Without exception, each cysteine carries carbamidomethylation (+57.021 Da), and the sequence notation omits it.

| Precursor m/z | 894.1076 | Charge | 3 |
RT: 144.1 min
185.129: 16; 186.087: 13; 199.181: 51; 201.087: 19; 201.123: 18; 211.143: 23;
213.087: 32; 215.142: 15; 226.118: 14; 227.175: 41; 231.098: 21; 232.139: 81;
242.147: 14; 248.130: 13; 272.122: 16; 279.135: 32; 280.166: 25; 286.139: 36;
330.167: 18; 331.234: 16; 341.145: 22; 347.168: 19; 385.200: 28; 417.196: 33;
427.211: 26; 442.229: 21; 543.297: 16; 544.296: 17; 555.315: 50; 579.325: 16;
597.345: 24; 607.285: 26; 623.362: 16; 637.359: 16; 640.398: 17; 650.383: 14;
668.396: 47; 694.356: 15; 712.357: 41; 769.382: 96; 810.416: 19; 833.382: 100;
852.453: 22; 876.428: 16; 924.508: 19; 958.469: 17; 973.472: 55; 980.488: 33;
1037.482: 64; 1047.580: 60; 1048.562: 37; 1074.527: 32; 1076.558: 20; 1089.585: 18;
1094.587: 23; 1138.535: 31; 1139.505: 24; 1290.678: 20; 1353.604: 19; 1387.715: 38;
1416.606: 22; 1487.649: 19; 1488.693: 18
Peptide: LLAEAGLPVTEVADYTGFPEM(ox)LDGR (prob. 90%)
Chemical formula: C119H186N28O40S
Monoisotopic mass: 2679.3102 Da
Precursor mass error: -3.4 ppm
Matched intensity: 47%
Cleavages seen: 11 of 24
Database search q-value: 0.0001
Protein match: Bifunctional purine biosynthesis protein PurH (purH, Q1LRB3)
Measured neutral mass: 2679.301 Da
Peak annotations:
- a2, 199.181
- b2, 227.175
- y2, 232.139
- internal AEA, 272.122
- internal VAD, 286.139
- internal VTE, 330.167
- y3, 347.168
- y7²⁺, 417.196
- b6, 555.315
- y5, 607.285
- b7-H2O, 650.383
- b7, 668.396
- y7-CH4SO, 769.382
- y7, 833.382
- y9-CH4SO, 973.472
- y9, 1037.482
- y10-CH4SO, 1074.527
- y10, 1138.535
- y12, 1416.606
- y13, 1487.649

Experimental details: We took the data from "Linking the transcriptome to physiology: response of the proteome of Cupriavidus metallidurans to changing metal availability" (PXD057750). Sample: Cupriavidus metallidurans CH34. Digestion was done with trypsin. The peptide ions were fragmented by HCD; the mass spectrometer was Orbitrap Exploris 480.